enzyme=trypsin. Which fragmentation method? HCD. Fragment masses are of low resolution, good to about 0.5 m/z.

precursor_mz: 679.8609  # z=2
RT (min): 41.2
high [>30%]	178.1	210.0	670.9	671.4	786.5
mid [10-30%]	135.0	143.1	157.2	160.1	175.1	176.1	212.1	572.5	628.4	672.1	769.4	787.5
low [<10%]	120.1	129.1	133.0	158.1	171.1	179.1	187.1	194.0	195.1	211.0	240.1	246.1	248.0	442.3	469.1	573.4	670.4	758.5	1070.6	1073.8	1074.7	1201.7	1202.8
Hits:
  AQTNSNAAGKQLR [toss-up, 40%]
Interpreted peaks:
157.2 y(1)-H2O
175.1 y(1)
670.4 b(7)-NH3
670.9 p-H2O²⁺
758.5 b(8)